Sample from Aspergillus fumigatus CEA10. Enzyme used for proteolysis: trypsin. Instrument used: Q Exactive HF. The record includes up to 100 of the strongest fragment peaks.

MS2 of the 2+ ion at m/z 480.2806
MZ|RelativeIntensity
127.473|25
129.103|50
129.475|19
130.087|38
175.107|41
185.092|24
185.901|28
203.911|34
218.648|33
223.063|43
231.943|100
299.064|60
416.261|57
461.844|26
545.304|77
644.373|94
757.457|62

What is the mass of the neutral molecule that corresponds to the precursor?
958.547 Da = 2 × (m/z − 1.00728).

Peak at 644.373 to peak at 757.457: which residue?
The residue matching the gap of 113.084 is leucine or isoleucine (L/I), residue mass 113.084.

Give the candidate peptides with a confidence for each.
TTIVEGLAR (prob. 99%)

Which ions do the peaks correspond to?
  644.373 y6
  545.304 y5
  757.457 y7
  416.261 y4
  175.107 a2
  185.092 b2-H2O

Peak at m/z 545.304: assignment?
It is y5 at m/z 545.304: the last 5 residues (EGLAR), charge 1+.

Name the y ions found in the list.
y4, y5, y6 and y7.

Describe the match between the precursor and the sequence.
Calculation gives m/z 480.2796, hence an error of +2.0 ppm.